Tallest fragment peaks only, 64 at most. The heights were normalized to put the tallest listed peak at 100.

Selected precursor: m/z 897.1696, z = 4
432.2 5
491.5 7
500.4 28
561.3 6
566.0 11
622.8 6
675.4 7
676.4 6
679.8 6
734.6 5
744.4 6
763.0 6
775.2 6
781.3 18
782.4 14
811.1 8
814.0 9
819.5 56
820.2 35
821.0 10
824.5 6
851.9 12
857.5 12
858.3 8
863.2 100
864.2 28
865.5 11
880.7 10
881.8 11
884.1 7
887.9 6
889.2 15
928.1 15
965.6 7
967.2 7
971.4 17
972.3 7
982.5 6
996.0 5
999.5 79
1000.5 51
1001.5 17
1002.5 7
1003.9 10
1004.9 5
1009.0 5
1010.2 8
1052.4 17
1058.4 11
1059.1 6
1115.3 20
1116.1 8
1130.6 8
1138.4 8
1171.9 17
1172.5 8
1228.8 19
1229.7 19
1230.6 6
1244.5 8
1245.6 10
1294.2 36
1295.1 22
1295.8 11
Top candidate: ADAQQN(+0.98)KFN(+0.98)KDQQSAFYEILNMPNLNEEQR
Confidence: very low
Other contenders: ADAQQN(+0.98)KFNKDQQ(+0.98)SAFYEILNMPNLNEEQR (very low); ADAQQN(+0.98)KFNKDQ(+0.98)QSAFYEILNMPNLNEEQR (very low); ADAQQ(+0.98)N(+0.98)KFNKDQQSAFYEILNMPNLNEEQR (very low)
Peak labels under the best match: 432.2: y3; 500.4: y8²⁺; 561.3: y4; 566.0: y9²⁺; 675.4: y5; 819.5: b21³⁺; 863.2: b22³⁺; 971.4: b25³⁺; 999.5: y8; 1000.5: y8 iso1; 1052.4: b27³⁺; 1058.4: b18²⁺; 1115.3: b19²⁺; 1130.6: y9; 1171.9: b20²⁺; 1228.8: b21²⁺; 1245.6: b11-NH3; 1294.2: b22²⁺

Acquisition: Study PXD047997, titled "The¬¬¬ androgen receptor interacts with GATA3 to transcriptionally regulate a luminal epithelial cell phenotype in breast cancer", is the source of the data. Sample: Homo sapiens. Sample conditions: material: breast cancer cell line chromatin; extract: chromatin immunoprecipitation (RIME). Proteolysis: trypsin. Data were collected with CID fragmentation on LTQ Orbitrap Velos. Fragments were measured at unit resolution, so match them within 0.5 m/z.